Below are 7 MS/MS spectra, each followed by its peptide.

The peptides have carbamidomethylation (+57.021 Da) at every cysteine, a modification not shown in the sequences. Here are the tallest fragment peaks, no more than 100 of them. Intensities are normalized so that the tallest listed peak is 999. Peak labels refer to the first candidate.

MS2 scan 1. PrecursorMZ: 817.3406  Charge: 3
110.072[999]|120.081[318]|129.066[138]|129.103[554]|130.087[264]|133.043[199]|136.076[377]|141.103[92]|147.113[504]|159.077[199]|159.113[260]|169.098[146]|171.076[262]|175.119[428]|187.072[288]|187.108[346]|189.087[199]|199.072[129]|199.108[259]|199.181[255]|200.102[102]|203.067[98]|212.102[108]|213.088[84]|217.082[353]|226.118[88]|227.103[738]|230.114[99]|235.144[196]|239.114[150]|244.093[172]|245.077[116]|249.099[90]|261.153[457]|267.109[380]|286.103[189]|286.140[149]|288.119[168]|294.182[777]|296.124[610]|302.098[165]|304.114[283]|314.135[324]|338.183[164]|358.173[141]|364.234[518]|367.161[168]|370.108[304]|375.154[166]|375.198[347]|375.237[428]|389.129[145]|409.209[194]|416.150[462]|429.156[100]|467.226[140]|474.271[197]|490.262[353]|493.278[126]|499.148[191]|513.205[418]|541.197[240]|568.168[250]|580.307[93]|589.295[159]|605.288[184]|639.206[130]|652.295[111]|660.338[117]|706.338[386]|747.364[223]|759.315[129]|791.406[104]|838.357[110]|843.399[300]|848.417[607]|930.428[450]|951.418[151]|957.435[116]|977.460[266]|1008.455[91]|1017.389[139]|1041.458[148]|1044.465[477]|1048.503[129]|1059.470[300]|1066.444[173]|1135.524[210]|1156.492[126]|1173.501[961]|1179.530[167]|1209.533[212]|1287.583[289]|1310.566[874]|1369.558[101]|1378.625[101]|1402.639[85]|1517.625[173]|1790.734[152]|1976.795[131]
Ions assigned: 175.119 [y(1) +R], 375.237 [y(3) +IS], 490.262 [y(4) +D], 605.288 [y(5) +D], 706.338 [y(6) +T], 843.399 [y(7) +H], 930.428 [y(8) +S], 1059.470 [y(9) +E], 1287.583 [y(11) +LD], 1517.625 [y(13) +DD], 759.315 [y(13)(2+)], 838.357 [y(15)(2+) +SA], 1790.734 [y(16) +D], 1976.795 [y(18) +GE], 187.108 [b(2) +VS], 1041.458 [y(9)-18], 1156.492 [y(10)-18], 169.098 [b(2)-18], 159.113 [a(2)], 244.093 [internal-DAG], 286.103 [internal-STD-18], 288.119 [internal-TDA], 302.098 [internal-GED], 304.114 [internal-STD], 375.154 [internal-STDA], 389.129 [internal-GEDS], 110.072 [imm(H)]
Ranking:
1) VSTDAGEDSADDLDESHTDDISR (very strong)
Molecular formula: C95H148N28O48; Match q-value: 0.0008

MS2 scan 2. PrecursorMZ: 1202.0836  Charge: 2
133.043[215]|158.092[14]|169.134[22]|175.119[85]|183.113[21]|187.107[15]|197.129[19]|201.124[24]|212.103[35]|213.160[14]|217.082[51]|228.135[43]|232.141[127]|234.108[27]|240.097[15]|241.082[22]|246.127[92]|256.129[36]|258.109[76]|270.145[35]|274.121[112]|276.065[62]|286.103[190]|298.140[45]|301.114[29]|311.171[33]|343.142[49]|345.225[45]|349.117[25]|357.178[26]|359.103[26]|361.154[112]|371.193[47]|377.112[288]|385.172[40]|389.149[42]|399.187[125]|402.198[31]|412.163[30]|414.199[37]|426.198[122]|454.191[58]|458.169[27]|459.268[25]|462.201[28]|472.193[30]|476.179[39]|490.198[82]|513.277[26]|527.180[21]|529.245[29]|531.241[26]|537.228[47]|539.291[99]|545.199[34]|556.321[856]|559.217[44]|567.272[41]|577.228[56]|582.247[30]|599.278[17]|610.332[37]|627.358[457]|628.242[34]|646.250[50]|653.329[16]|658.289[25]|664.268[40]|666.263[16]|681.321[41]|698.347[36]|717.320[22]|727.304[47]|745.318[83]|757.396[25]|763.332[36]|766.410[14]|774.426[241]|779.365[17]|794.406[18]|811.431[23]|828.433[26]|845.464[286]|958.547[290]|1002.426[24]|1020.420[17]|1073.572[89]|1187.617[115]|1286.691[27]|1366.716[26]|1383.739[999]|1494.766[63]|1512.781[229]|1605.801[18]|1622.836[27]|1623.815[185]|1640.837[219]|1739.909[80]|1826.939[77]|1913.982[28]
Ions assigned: 175.119 [y(1) +R], 232.141 [y(2) +G], 345.225 [y(3) +L], 459.268 [y(4) +N], 556.321 [y(5) +P], 627.358 [y(6) +A], 774.426 [y(7) +F], 845.464 [y(8) +A], 958.547 [y(9) +I], 1073.572 [y(10) +D], 1187.617 [y(11) +N], 1286.691 [y(12) +V], 1383.739 [y(13) +P], 1512.781 [y(14) +E], 1640.837 [y(15) +Q], 1739.909 [y(16) +V], 1826.939 [y(17) +S], 1913.982 [y(18) +S], 217.082 [b(2) +TD], 377.112 [b(3) +C], 490.198 [b(4) +L], 577.228 [b(5) +S], 664.268 [b(6) +S], 763.332 [b(7) +V], 158.092 [y(1)-17], 539.291 [y(5)-17], 610.332 [y(6)-17], 757.396 [y(7)-17], 828.433 [y(8)-17], 1366.716 [y(13)-17], 1494.766 [y(14)-18], 1622.836 [y(15)-18], 1623.815 [y(15)-17], 359.103 [b(3)-18], 559.217 [b(5)-18], 646.250 [b(6)-18], 745.318 [b(7)-18], 1002.426 [b(9)-18], 349.117 [a(3)], 462.201 [a(4)], 169.134 [internal-PV-28], 183.113 [internal-LS-18], 187.107 [internal-SV], 197.129 [internal-PV], 201.124 [internal-LS], 212.103 [internal-PN], 228.135 [internal-VQ], 240.097 [internal-QE-18], 246.127 [internal-CL-28], 258.109 [internal-QE], 274.121 [internal-CL], 276.065 [internal-DC], 311.171 [internal-PVN], 343.142 [internal-CLS-18], 357.178 [internal-VQE], 361.154 [internal-CLS], 389.149 [internal-DCL], 402.198 [internal-SSVQ], 414.199 [internal-NDIA], 426.198 [internal-PVND], 476.179 [internal-DCLS], 133.043 [imm(C(cam))]
Ranking:
1) TDCLSSVQEPVNDIAFAPNLGR (very strong)
Molecular formula: C102H163N29O36S; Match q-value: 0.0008

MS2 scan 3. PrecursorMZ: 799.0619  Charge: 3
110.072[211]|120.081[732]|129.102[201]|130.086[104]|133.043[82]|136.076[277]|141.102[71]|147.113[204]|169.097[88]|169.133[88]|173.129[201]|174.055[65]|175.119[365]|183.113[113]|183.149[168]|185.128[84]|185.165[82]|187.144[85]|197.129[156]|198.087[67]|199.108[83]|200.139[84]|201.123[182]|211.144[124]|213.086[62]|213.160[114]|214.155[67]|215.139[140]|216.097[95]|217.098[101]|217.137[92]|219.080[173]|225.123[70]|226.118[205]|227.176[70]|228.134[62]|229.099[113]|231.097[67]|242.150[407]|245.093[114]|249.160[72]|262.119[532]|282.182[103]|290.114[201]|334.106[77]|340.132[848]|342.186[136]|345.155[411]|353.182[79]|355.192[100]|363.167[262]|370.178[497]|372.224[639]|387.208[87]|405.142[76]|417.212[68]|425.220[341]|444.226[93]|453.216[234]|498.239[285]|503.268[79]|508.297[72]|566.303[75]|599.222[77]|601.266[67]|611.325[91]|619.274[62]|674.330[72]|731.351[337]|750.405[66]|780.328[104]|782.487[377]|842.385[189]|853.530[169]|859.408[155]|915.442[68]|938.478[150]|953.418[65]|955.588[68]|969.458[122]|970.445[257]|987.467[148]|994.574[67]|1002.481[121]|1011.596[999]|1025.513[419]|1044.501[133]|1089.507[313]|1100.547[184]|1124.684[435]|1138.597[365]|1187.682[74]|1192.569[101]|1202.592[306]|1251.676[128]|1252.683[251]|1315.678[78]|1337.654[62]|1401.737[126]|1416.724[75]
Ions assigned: 175.119 [y(1) +R], 915.442 [y(7)], 1002.481 [y(8) +S], 1089.507 [y(9) +S], 1202.592 [y(10) +L], 1315.678 [y(11) +I], 1416.724 [y(12) +T], 262.119 [b(2) +FN], 363.167 [b(3) +T], 508.297 [y(4)-64], 750.405 [y(6)-64], 938.478 [y(8)-64], 1025.513 [y(9)-64], 1138.597 [y(10)-64], 1251.676 [y(11)-64], 245.093 [b(2)-17], 345.155 [b(3)-18], 444.226 [b(4)-18], 290.114 [internal-AM(ox)A], 334.106 [internal-M(ox)AD], 405.142 [internal-AM(ox)AD], 110.072 [imm(H)], 120.081 [imm(F)]
Ranking:
1) FNTVLAM(ox)ADTILSSTNQHLM(ox)R (strong)
Molecular formula: C101H167N29O34S2; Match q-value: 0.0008; Species: Spodoptera frugiperda

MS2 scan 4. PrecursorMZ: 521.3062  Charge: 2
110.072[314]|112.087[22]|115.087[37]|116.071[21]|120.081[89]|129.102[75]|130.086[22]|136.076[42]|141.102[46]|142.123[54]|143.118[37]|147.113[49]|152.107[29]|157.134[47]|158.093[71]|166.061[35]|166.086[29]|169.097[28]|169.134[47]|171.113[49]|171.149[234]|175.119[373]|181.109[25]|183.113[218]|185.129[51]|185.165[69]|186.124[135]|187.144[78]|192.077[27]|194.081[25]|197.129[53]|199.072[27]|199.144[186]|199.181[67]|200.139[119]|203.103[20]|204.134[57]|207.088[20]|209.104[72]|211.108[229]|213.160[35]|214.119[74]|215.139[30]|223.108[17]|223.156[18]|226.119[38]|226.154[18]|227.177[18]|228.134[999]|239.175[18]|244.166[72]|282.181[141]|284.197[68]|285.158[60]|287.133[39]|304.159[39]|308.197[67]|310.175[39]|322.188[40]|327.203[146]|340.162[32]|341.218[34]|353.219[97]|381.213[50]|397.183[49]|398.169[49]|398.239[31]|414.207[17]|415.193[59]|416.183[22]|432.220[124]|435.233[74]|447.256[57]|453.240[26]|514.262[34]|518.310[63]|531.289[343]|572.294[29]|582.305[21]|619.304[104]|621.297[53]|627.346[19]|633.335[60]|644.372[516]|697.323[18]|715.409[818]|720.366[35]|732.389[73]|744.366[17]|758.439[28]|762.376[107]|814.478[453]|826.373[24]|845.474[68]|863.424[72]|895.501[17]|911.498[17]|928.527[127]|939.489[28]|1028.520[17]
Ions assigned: 175.119 [y(1) +R], 304.159 [y(2) +E], 432.220 [y(3) +Q], 531.289 [y(4) +V], 644.372 [y(5) +L], 715.409 [y(6) +A], 814.478 [y(7) +V], 928.527 [y(8) +N], 228.134 [b(2) +LN], 327.203 [b(3) +V], 398.239 [b(4) +A], 158.093 [y(1)-17], 287.133 [y(2)-17], 414.207 [y(3)-18], 415.193 [y(3)-17], 514.262 [y(4)-17], 627.346 [y(5)-17], 911.498 [y(8)-17], 211.108 [b(2)-17], 310.175 [b(3)-17], 381.213 [b(4)-17], 200.139 [a(2)], 143.118 [internal-VA-28], 157.134 [internal-AL-28], 171.113 [internal-VA], 185.129 [internal-AL], 185.165 [internal-LV-28], 186.124 [internal-NV-28], 213.160 [internal-LV], 214.119 [internal-NV], 284.197 [internal-VAL], 285.158 [internal-NVA], 341.218 [internal-LVQ], 112.087 [imm(R-17)]
Ranking:
1) LNVALVQER (very strong)
Molecular formula: C45H80N14O14; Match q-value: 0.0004

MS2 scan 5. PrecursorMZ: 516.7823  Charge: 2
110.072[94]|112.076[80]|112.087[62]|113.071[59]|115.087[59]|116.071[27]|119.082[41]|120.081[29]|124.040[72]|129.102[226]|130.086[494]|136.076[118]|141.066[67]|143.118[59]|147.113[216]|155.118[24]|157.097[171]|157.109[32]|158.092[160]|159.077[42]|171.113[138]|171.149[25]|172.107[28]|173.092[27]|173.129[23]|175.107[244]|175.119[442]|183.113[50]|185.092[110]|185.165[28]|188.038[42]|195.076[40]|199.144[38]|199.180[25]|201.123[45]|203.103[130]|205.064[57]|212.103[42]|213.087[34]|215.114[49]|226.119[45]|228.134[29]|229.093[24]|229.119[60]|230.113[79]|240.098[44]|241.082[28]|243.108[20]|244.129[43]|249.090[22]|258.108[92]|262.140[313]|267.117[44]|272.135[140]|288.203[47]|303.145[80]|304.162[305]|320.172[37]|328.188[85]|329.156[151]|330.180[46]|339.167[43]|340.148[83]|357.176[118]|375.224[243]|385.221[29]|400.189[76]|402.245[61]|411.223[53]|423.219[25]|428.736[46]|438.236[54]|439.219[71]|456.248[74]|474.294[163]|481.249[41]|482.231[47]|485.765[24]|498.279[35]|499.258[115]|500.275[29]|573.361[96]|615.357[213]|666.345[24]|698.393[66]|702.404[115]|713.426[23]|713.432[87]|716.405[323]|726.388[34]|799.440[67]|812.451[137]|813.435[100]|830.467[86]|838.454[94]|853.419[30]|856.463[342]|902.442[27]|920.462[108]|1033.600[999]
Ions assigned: 147.113 [y(1) +K], 262.140 [y(2) +D], 375.224 [y(3) +I], 474.294 [y(4) +V], 573.361 [y(5) +V], 702.404 [y(6) +E], 830.467 [y(7) +Q], 203.103 [b(2) +TT], 129.102 [y(1)-18], 130.086 [y(1)-17], 244.129 [y(2)-18], 812.451 [y(7)-18], 813.435 [y(7)-17], 185.092 [b(2)-18], 175.107 [a(2)], 328.188 [internal-EVV], 339.167 [internal-QEV-18], 357.176 [internal-QEV], 456.248 [internal-QEVV]
Ranking:
1) TTQEVVIDK (very strong)
Molecular formula: C44H77N11O17; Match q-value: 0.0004

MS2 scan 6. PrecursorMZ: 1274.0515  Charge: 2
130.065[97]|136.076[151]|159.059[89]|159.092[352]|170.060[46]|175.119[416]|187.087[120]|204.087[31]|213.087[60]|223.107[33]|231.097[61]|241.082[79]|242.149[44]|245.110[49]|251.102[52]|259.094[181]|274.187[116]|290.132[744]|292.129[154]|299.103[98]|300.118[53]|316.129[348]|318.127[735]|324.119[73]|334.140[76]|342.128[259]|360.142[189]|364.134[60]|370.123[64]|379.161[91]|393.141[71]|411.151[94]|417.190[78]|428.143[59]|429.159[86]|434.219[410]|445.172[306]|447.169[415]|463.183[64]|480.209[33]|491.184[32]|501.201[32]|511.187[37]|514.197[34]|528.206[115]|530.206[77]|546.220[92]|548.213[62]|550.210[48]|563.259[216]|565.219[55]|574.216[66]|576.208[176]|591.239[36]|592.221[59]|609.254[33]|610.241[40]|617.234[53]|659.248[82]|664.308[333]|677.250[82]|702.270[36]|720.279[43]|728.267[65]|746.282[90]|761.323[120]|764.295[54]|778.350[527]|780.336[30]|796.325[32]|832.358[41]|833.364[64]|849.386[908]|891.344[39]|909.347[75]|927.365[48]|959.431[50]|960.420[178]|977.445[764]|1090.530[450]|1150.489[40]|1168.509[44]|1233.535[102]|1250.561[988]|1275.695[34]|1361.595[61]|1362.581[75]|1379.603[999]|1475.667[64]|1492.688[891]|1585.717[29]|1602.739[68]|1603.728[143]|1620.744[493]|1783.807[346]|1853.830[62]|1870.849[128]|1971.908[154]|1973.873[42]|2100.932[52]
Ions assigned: 175.119 [y(1) +R], 274.187 [y(2) +V], 434.219 [y(3) +C], 563.259 [y(4) +E], 664.308 [y(5) +T], 778.350 [y(6) +N], 849.386 [y(7) +A], 977.445 [y(8) +Q], 1090.530 [y(9) +L], 1250.561 [y(10) +C], 1379.603 [y(11) +E], 1492.688 [y(12) +L], 1620.744 [y(13) +Q], 1783.807 [y(14) +Y], 1870.849 [y(15) +S], 2100.932 [y(17) +ET], 318.127 [b(2) +MW], 447.169 [b(3) +E], 576.208 [b(4) +E], 764.295 [b(6) +TS], 417.190 [y(3)-17], 761.323 [y(6)-17], 832.358 [y(7)-17], 959.431 [y(8)-18], 960.420 [y(8)-17], 1233.535 [y(10)-17], 1361.595 [y(11)-18], 1362.581 [y(11)-17], 1475.667 [y(12)-17], 1602.739 [y(13)-18], 1603.728 [y(13)-17], 1853.830 [y(15)-17], 300.118 [b(2)-18], 429.159 [b(3)-18], 659.248 [b(5)-18], 746.282 [b(6)-18], 909.347 [b(7)-18], 1150.489 [b(9)-18], 290.132 [a(2)], 548.213 [a(4)], 213.087 [internal-ET-18], 223.107 [internal-SY-28], 231.097 [internal-ET], 241.082 [internal-EE-18], 242.149 [internal-QL], 251.102 [internal-SY], 259.094 [internal-EE], 292.129 [internal-YQ], 316.129 [internal-WE], 342.128 [internal-EET-18], 360.142 [internal-EET], 379.161 [internal-SYQ], 445.172 [internal-WEE], 480.209 [internal-TSYQ], 546.220 [internal-WEET], 136.076 [imm(Y)], 159.092 [imm(W)]
Ranking:
1) MWEETSYQLECLQANTECVR (very strong)
Molecular formula: C106H163N29O38S3; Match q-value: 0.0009

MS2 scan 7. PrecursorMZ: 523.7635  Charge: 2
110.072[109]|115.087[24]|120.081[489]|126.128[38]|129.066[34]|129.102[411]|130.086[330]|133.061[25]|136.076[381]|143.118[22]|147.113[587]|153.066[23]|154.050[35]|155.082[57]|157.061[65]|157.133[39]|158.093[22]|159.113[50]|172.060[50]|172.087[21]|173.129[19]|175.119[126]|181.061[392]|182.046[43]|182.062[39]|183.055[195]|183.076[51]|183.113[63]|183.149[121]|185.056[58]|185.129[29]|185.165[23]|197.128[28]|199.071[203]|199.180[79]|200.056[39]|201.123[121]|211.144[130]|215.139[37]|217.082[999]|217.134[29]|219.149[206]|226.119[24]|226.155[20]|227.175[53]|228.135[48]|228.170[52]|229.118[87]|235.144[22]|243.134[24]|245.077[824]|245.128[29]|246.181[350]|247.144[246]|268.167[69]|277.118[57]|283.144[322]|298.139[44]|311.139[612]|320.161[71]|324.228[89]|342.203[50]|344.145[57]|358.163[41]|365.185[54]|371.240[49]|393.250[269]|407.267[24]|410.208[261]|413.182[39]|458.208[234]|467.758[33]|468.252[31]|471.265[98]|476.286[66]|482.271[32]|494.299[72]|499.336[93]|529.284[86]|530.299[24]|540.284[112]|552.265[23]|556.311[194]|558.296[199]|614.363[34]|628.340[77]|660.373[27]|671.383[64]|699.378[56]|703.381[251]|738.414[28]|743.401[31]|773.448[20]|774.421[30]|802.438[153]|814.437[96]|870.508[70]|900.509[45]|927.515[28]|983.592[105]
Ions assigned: 147.113 [y(1) +K], 246.181 [y(2) +V], 393.250 [y(3) +F], 556.311 [y(4) +Y], 703.381 [y(5) +F], 245.077 [b(2) +DE], 344.145 [b(3) +V], 129.102 [y(1)-18], 130.086 [y(1)-17], 228.170 [y(2)-18], 217.082 [a(2)], 201.123 [internal-EV-28], 219.149 [internal-VF-28], 229.118 [internal-EV], 247.144 [internal-VF], 283.144 [internal-FY-28], 311.139 [internal-FY], 410.208 [internal-VFY], 458.208 [internal-FYF], 120.081 [imm(F)], 136.076 [imm(Y)]
Ranking:
1) DEVFYFVK (very strong)
Molecular formula: C52H71N9O14; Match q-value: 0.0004

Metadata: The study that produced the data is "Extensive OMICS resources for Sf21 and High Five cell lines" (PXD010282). The study's record names Spodoptera frugiperda and Trichoplusia ni. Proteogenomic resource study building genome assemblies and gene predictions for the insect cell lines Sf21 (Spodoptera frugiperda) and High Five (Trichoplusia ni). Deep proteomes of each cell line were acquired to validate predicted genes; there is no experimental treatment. Protease for the digest: trypsin. Multiply charged fragments may be listed at their singly charged m/z, since the data were charge-deconvoluted.